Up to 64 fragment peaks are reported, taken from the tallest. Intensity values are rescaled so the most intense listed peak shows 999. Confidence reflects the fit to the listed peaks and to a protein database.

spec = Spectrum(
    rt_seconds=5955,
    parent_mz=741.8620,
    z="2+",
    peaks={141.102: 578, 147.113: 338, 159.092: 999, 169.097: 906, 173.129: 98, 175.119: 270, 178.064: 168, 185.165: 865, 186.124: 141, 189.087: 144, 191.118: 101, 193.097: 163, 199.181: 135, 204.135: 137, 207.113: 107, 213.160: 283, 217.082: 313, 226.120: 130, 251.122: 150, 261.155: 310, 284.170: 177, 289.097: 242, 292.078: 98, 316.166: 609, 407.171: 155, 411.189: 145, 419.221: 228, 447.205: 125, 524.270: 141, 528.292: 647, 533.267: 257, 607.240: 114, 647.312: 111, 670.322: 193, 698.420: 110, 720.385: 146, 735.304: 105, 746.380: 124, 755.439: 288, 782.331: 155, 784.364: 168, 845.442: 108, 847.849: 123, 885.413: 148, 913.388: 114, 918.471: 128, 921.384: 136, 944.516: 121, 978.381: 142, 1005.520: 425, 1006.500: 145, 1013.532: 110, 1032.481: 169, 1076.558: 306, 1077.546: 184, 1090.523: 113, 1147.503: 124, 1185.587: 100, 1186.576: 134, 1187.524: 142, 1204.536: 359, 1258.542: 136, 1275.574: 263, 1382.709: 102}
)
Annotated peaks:
mz,ion
147.113,y1 +K
284.170,y2 +H
528.292,y4 +PF
918.471,y7 +YNI
1005.520,y8 +S
1076.558,y9 +A
407.171,b3 +GYW
193.097,a2
159.092,immonium W
Call: GYWASYNIPFHK (99%)
Modifications: none
Molecular formula: C73H95N17O17
Calculated monoisotopic mass: 1481.7092 Da
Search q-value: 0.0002
Observed mass: 1481.709 Da
Order not shown by the fragments: G1-W3, Y6-I8, P9-F10
Probably mixed in: VIPAFMC(+57.02)QAGDFTNHNGTGGK [z=3] - y2 204.135, b2 213.160, y3 261.155, y5 419.221, y6 533.267, y7 670.322, y8 784.364, y9 885.413, y10 1032.481, y12 1204.536, y13 1275.574

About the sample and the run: Organism(s): Rattus norvegicus. Protease for the digest: trypsin. The peptide ions were fragmented by HCD; the mass spectrometer was Q Exactive.